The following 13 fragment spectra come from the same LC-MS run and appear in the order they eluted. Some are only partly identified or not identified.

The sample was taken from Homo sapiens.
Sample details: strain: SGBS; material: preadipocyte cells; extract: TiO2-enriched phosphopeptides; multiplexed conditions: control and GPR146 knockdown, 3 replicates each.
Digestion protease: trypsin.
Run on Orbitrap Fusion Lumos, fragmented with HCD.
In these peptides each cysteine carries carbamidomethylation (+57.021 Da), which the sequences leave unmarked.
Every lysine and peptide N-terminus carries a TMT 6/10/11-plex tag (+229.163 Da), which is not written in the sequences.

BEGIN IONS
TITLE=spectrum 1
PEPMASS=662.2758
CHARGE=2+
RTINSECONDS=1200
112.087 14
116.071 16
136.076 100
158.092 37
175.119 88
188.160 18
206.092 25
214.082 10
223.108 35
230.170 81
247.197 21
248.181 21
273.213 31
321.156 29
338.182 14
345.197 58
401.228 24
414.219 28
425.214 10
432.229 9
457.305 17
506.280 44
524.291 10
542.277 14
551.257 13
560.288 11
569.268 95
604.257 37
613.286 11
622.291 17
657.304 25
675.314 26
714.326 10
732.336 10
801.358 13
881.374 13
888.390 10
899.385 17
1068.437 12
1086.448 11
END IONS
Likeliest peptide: DSQDGS(ph)SYR (0.95)
PTMs: phosphorylation on S6
Mass error: +2.1 ppm
Source protein: LIM and SH3 domain protein 1 (LASP1, Q14847)
Position in protein: 145-153
Neutral mass: 1322.537 Da
Fragment ions:
112.087 immonium R-NH3
136.076 immonium Y
158.092 y1-NH3
175.119 y1
230.170 tag ion
321.156 y2-NH3
338.182 y2
345.197 b1
414.219 b2-H2O
425.214 y3
432.229 b2
542.277 b3-H2O
551.257 y5-H3PO4
560.288 b3
613.286 parent-H3PO4^2+
657.304 b4-H2O
675.314 b4
714.326 b5-H2O
732.336 b5
801.358 b6-H3PO4
881.374 y8-H3PO4
888.390 b7-H3PO4

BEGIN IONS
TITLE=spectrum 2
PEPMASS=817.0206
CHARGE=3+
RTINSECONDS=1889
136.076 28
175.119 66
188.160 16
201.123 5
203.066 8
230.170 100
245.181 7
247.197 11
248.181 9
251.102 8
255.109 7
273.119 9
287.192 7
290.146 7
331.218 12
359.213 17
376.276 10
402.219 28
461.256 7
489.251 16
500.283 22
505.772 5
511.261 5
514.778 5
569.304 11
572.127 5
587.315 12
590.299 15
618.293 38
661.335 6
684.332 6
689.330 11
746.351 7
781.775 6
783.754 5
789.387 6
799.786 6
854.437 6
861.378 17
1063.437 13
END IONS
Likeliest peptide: GDSEAGDSDYDLGRDS(ph)PIDR (0.90) or GDSEAGDSDY(ph)DLGRDSPIDR (0.05)
PTMs: phosphorylation on S16
Mass error: +4.8 ppm
Source protein: Protocadherin-18 (PCDH18, Q9HCL0)
Position in protein: 876-895
Neutral mass: 2448.040 Da
Fragment ions (first sequence):
136.076 immonium Y
175.119 y1
203.066 int(DS)
230.170 tag ion
273.119 y2-NH3
287.192 b1
290.146 y2
402.219 b2
461.256 a3
489.251 b3
500.283 y4
505.772 y9-H3PO4^2+
569.304 y5-H3PO4
590.299 a4
618.293 b4
661.335 a5
684.332 y6-H3PO4
689.330 b5
746.351 b6
861.378 b7
1063.437 b9

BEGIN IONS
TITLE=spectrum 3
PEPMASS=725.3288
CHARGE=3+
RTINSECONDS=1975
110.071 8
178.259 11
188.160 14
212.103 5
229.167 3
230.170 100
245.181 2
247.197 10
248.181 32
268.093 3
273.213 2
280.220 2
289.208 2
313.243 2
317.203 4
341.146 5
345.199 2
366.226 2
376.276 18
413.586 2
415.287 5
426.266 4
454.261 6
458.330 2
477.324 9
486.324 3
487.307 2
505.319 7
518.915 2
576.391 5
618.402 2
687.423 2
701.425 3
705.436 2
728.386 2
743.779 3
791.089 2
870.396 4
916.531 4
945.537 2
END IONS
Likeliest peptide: SHWDDSTSDS(ph)ELEK (0.30) or SHWDDSTS(ph)DSELEK (0.25) or SHWDDS(ph)TSDSELEK (0.15) or SHWDDST(ph)SDSELEK (0.10)
Source protein: Microtubule-associated protein 1A (MAP1A, P78559)
Position in protein: 2099-2112
Neutral mass: 2172.965 Da
Fragment ions (first sequence):
110.071 immonium H
230.170 tag ion
289.208 a1
317.203 b1
376.276 y1
426.266 a2
454.261 b2
487.307 y2-H2O
505.319 y2
618.402 y3
870.396 b5

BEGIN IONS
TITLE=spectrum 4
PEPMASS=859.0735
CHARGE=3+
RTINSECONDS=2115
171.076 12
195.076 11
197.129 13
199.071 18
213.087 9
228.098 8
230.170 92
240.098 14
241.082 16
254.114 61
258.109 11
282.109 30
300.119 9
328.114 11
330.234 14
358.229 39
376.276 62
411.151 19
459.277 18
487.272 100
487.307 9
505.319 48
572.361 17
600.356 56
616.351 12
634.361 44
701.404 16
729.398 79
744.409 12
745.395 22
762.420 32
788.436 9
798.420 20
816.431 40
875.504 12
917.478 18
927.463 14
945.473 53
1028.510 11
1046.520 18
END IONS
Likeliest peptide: QEIESETTS(ph)EEQIQEEK (0.55) or QEIESETT(ph)SEEQIQEEK (0.40)
Source protein: Versican core protein (VCAN, P13611)
Position in protein: 2108-2124
Neutral mass: 2574.199 Da
Fragment ions (first sequence):
230.170 tag ion
240.098 int(EQ-H2O)
258.109 int(EQ)
330.234 a1
358.229 b1
376.276 y1
459.277 a2
487.272 b2
487.307 y2-H2O
505.319 y2
572.361 a3
600.356 b3
616.351 y3-H2O
634.361 y3
701.404 a4
729.398 b4
744.409 y4-H2O
745.395 y4-NH3
762.420 y4
788.436 a5
798.420 b5-H2O
816.431 b5
875.504 y5
917.478 a6
927.463 b6-H2O
945.473 b6
1028.510 b7-H2O
1046.520 b7

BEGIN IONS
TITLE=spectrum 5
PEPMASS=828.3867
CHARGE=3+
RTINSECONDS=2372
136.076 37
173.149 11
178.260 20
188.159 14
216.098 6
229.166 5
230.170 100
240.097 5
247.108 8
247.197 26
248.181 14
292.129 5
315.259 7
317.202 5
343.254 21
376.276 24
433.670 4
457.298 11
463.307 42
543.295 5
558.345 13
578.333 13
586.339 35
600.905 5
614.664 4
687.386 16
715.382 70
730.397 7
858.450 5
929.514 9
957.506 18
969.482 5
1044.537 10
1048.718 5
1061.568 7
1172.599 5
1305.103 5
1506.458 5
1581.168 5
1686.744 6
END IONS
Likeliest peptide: INEELESQYQQS(ph)M(ox)DSK (0.70) or INEELESQY(ph)QQSM(ox)DSK (0.25)
Source protein: Small acidic protein (SMAP, O00193)
Position in protein: 76-91
Neutral mass: 2482.138 Da
Fragment ions (first sequence):
136.076 immonium Y
216.098 int(SQ)
230.170 tag ion
292.129 int(QY)
315.259 a1
343.254 b1
376.276 y1
457.298 b2
463.307 y2
558.345 a3
578.333 y3
586.339 b3
687.386 a4
715.382 b4
929.514 a6
957.506 b6
1044.537 b7
1172.599 b8

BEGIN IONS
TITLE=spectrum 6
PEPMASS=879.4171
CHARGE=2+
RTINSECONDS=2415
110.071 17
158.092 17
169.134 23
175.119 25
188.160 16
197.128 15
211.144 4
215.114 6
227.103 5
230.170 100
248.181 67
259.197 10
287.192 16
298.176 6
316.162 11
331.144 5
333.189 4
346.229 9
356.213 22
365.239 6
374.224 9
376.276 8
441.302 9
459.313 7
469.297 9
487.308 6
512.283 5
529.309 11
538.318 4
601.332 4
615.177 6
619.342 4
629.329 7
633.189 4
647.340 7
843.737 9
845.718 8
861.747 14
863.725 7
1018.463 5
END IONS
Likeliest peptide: GSLCAT(ph)CGLPVTGR (0.95)
PTMs: phosphorylation on T6
Mass error: -0.4 ppm
Source protein: Transforming growth factor beta-1-induced transcript 1 protein (TGFB1I1, O43294)
Position in protein: 402-415
Neutral mass: 1756.820 Da
Fragment ions:
158.092 y1-NH3
175.119 y1
215.114 y2-NH3
230.170 tag ion
259.197 a1
287.192 b1
298.176 int(PVT)
316.162 y3-NH3
331.144 int(CGL)
333.189 y3
346.229 a2
356.213 b2-H2O
374.224 b2
459.313 a3
469.297 b3-H2O
487.308 b3
512.283 y5-NH3
529.309 y5
619.342 a4
629.329 b4-H2O
647.340 b4
1018.463 b8-H3PO4

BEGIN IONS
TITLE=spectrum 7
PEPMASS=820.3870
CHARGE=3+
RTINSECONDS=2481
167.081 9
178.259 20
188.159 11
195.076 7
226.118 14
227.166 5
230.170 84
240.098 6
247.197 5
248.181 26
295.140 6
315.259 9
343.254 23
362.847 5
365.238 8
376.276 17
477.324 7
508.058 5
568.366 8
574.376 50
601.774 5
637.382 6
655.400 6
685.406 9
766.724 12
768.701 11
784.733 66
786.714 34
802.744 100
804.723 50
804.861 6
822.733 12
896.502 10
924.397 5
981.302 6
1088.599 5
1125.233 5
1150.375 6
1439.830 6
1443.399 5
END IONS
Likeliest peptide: LPQSS(ph)SSESS(ph)PPSPQPTK (0.15) or LPQSS(ph)SSESSPPS(ph)PQPTK (0.15) or LPQSSS(ph)SESS(ph)PPSPQPTK (0.10) or LPQSSS(ph)SESSPPS(ph)PQPTK (0.05)
Neutral mass: 2458.139 Da
Fragment ions (first sequence):
230.170 tag ion
315.259 a1
343.254 b1
376.276 y1
477.324 y2
568.366 b3
574.376 y3
637.382 b4-H2O
655.400 b4
685.406 y4-NH3

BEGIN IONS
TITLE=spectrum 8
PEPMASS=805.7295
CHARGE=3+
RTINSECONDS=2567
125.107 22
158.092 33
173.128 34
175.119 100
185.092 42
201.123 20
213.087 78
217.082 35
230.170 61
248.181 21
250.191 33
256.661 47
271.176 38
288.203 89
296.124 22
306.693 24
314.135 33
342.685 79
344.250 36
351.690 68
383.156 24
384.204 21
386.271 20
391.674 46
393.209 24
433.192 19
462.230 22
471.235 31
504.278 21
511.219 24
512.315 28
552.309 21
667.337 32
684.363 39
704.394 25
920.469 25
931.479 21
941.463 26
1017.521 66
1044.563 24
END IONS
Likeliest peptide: RGS(ph)GDTSSLIDPDTSLSELR (0.90)
PTMs: phosphorylation on S3
Mass error: +5.7 ppm
Source protein: Leucine-rich repeat flightless-interacting protein 2 (LRRFIP2, Q9Y608)
Position in protein: 326-345
Neutral mass: 2414.167 Da
Fragment ions:
158.092 y1-NH3
173.128 int(SL-CO)
175.119 y1
185.092 int(DP-CO)
201.123 int(SL)
213.087 int(DP)
217.082 int(DT)
230.170 tag ion
256.661 b3-H3PO4^2+
271.176 y2-NH3
288.203 y2
296.124 int(PDT-H2O)
314.135 int(PDT)
342.685 b5-H3PO4^2+
383.156 b5-NH3^2+
386.271 b1
391.674 b5^2+
393.209 b6-H3PO4^2+
433.192 b6-H2O^2+
504.278 y4
512.315 b3-H3PO4
684.363 b5-H3PO4
704.394 y6
920.469 y8
1017.521 y9

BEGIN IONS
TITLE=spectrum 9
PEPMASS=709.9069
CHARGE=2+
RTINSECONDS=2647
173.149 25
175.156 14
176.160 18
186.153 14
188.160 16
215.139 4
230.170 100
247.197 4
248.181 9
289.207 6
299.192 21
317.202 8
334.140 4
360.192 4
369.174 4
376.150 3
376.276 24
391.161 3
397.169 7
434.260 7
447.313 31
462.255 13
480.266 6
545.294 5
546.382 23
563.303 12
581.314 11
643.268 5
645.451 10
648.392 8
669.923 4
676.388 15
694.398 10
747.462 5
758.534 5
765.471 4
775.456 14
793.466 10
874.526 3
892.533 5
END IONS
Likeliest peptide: S(ph)YTLVVAK (0.75) or SYT(ph)LVVAK (0.20)
Source protein: Band 4.1-like protein 2 (EPB41L2, O43491)
Position in protein: 87-94
Neutral mass: 1417.799 Da
Fragment ions (first sequence):
230.170 tag ion
369.174 a1
376.276 y1
397.169 b1
447.313 y2
462.255 b2-H3PO4
546.382 y3
563.303 b3-H3PO4
643.268 b3-H2O
645.451 y4
676.388 b4-H3PO4
758.534 y5
775.456 b5-H3PO4
874.526 b6-H3PO4

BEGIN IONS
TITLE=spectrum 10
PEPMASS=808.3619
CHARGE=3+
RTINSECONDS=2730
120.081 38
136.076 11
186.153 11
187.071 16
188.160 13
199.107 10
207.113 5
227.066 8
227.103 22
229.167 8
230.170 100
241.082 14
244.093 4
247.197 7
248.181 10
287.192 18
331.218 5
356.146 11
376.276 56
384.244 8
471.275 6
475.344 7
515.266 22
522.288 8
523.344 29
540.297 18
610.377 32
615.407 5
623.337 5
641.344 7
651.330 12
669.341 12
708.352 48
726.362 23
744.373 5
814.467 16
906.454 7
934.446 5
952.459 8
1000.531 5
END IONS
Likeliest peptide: GPSS(ph)EGPEEEDGEGFSFK (0.95)
PTMs: phosphorylation on S4
Mass error: +0.8 ppm
Source protein: Matrix-remodeling-associated protein 7 (MXRA7, P84157)
Position in protein: 125-142
Neutral mass: 2422.064 Da
Fragment ions:
120.081 immonium F
187.071 int(EG)
199.107 int(PE-CO)
227.103 int(PE)
230.170 tag ion
244.093 int(GEG)
287.192 b1
356.146 int(PEE)
376.276 y1
384.244 b2
471.275 b3
523.344 y2
540.297 b4-H3PO4
610.377 y3
669.341 b5-H3PO4
726.362 b6-H3PO4
814.467 y5
952.459 b8-H3PO4
1000.531 y7

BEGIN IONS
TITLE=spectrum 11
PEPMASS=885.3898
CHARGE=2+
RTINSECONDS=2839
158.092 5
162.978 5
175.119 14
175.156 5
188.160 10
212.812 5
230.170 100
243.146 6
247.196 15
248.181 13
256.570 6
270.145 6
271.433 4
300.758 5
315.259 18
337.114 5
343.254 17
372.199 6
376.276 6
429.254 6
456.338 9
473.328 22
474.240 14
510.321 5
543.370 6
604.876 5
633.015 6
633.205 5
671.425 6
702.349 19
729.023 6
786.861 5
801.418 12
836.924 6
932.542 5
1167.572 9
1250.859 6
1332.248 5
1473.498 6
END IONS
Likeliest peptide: ILSQS(ph)TDS(ph)LNM(ox)R (0.35) or ILSQST(ph)DS(ph)LNM(ox)R (0.30) or ILSQS(ph)T(ph)DSLNM(ox)R (0.25)
Source protein: Rho guanine nucleotide exchange factor 2 (ARHGEF2, Q92974)
Position in protein: 170-181
Neutral mass: 1768.765 Da
Fragment ions (first sequence):
158.092 y1-NH3
175.119 y1
230.170 tag ion
315.259 a1
343.254 b1
372.199 y3-CH4SO
456.338 b2
543.370 b3
671.425 b4

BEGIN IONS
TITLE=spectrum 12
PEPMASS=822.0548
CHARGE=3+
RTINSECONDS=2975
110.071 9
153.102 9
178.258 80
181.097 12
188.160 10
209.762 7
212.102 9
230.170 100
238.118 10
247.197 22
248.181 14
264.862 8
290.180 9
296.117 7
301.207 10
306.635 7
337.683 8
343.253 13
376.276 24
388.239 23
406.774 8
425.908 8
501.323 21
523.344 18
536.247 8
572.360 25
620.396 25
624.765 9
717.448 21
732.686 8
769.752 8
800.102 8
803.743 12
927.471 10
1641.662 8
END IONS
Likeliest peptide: ASIANS(ph)DGPTAGSQT(ph)PPFK (0.65) or ASIANS(ph)DGPTAGS(ph)QTPPFK (0.15) or ASIANS(ph)DGPT(ph)AGSQTPPFK (0.10)
Source protein: Phosphatase and actin regulator 2 (PHACTR2, O75167)
Position in protein: 11-29
Neutral mass: 2463.143 Da
Fragment ions (first sequence):
230.170 tag ion
301.207 b1
376.276 y1
388.239 b2
501.323 b3
523.344 y2
572.360 b4
620.396 y3
717.448 y4
927.471 b8-H3PO4

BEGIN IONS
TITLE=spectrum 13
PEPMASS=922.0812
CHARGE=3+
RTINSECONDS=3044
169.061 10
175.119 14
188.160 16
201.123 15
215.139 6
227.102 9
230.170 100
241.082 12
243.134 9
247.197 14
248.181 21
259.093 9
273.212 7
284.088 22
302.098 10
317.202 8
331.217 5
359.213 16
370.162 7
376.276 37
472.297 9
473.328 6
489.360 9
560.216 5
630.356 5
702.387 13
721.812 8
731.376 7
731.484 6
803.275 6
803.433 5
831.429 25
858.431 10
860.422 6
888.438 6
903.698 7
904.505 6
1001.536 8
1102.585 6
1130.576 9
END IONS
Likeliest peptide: ELTEELGELEASS(ph)DEEAM(ox)VTTR (0.30) or ELTEELGELEAS(ph)SDEEAM(ox)VTTR (0.25) or ELTEELGELEASSDEEAM(ox)VTT(ph)R (0.20) or ELTEELGELEASSDEEAM(ox)VT(ph)TR (0.15)
Source protein: Isoform 5 of Ankyrin-2 (ANK2, Q01484-7)
Position in protein: 438-459
Neutral mass: 2763.222 Da
Fragment ions (first sequence):
175.119 y1
230.170 tag ion
331.217 a1
359.213 b1
472.297 b2
630.356 y6-CH4SO
702.387 b4
803.433 a5
831.429 b5
888.438 y8-CH4SO
1001.536 b7
1102.585 a8
1130.576 b8